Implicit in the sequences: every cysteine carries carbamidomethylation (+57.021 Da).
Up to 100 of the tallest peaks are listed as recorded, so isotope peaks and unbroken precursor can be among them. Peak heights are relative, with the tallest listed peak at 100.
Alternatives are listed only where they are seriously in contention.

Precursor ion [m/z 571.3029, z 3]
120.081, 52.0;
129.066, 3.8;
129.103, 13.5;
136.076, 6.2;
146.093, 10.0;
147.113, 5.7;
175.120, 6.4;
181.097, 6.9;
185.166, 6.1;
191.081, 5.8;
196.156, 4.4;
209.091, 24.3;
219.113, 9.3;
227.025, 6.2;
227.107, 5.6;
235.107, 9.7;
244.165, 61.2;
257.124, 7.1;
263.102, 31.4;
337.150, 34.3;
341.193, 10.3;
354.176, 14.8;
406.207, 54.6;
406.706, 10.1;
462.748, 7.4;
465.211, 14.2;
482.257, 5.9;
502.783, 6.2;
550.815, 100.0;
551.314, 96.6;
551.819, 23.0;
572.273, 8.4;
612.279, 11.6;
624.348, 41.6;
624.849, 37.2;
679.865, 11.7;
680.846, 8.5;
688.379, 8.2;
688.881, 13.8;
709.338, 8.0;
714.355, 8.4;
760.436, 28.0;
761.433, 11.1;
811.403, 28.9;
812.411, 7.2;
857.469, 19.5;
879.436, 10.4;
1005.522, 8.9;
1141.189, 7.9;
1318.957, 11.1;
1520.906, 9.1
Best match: (pyro)-QPQQFPSRPPPPQPK
Assignment confidence: 0.99
Competing matches: nothing close
Modified residues: cyclisation to pyroglutamate on the N-terminus
Elemental formula: C79H118N22O21
Calculated monoisotopic mass: 1710.8842 Da
Precursor error: +1.6 ppm
Explained intensity: 66%
Bond coverage: 8 of 14
Protein's organism: Homo sapiens
Observed mass: 1710.887 Da
Interpreted peaks: y(1) at 147.113, y(2) at 244.165, y(7) at 760.436, y(10) 2+ at 550.815, y(11) 2+ at 624.348, y(12) 2+ at 688.379, b(2) at 209.091, b(3) at 337.150, b(4) at 465.211, b(5) at 612.279, b(6) at 709.338, y(1)-H2O at 129.103, y(12)-NH3 2+ at 679.865, b(2)-H2O at 191.081, a(2) at 181.097, QQ internal at 257.124, PSR internal at 341.193, PQQ internal at 354.176, imm. F at 120.081, y(10) 2+ iso1 at 551.314, y(10) 2+ iso2 at 551.819, y(11) 2+ iso1 at 624.849, y(7) iso1 at 761.433

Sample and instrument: Biological source: Homo sapiens. Conditions of this sample: strain: OVCAR433; material: exosomes from cell culture; health: epithelial ovarian cancer; method: Q Exactive LC-MS/MS. Protease for the digest: trypsin. The technique used to fragment the peptides was HCD.